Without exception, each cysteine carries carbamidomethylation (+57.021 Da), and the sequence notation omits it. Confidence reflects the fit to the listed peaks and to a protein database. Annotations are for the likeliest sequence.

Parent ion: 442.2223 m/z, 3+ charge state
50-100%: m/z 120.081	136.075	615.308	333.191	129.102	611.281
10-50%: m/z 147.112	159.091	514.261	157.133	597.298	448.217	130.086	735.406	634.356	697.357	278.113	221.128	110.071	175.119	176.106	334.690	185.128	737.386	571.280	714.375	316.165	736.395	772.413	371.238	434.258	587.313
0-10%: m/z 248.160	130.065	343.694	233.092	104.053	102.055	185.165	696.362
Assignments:
mz,ion
147.112,y1
333.191,y2
448.217,y3
611.281,y4
514.261,b4
615.308,b5
714.375,b6
129.102,y1-H2O
130.086,y1-NH3
316.165,y2-NH3
597.298,b5-H2O
696.362,b6-H2O
371.238,a3
587.313,a5
102.055,immonium E
136.075,immonium Y
159.091,immonium W
Proposed peptide: LREDTVYDWK
Match confidence: confident
Not ruled out: none
Mods: none | Chemical formula: C60H89N15O19 | Error: -0.6 ppm | Intensity explained: 59% | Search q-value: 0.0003 | Neutral mass: 1323.645 Da | Order not fixed by the main ion series: L1-D4

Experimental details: Digest: trypsin.